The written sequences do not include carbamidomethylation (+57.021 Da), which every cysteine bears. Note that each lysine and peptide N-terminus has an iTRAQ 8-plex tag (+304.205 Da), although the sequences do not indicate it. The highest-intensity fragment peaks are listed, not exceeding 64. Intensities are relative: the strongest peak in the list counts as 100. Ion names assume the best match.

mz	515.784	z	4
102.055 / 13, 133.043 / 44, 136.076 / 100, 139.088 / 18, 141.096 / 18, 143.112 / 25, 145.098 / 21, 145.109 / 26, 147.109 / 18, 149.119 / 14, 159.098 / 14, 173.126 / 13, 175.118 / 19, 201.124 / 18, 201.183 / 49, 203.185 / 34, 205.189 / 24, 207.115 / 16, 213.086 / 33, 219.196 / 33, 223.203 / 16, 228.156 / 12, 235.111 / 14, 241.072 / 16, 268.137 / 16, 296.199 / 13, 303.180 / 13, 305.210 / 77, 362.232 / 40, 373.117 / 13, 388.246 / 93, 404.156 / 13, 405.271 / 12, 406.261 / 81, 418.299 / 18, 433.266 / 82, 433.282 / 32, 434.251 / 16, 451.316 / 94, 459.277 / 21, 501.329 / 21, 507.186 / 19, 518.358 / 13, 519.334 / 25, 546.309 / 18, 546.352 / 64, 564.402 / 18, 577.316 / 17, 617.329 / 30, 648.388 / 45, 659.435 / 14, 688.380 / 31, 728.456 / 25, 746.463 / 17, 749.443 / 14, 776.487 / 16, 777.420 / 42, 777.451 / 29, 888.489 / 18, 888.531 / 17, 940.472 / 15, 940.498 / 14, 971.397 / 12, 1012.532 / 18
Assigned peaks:
| m/z | ion |
|---|---|
| 451.316 | y1 |
| 564.402 | y2 |
| 776.487 | y4 |
| 406.261 | b1 |
| 648.388 | b3 |
| 777.420 | b4 |
| 940.498 | b5 |
| 501.329 | b2-H2O |
| 373.117 | int(CPD) |
| 102.055 | imm(E) |
| 133.043 | imm(C(cam)) |
| 136.076 | imm(Y) |
Possible sequences:
- TIEEYAICPDLK 99%
PTMs: only the fixed ones
Theoretical neutral mass: 2059.1121 Da
Matched intensity: 28%
Backbone bonds with an ion: 7 of 11
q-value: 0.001
Organism: Felis catus

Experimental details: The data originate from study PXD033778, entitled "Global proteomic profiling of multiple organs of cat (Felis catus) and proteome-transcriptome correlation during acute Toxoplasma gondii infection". Derived from Felis catus. Tissue lysed in urea/thiourea, trypsin digestion, 8-plex iTRAQ labelling, SCX into 20 fractions, nanoLC on C18, TripleTOF 5600 data-dependent acquisition. Experimental condition: time: 7 days post-infection. Digested with trypsin. Recorded on TripleTOF 5600.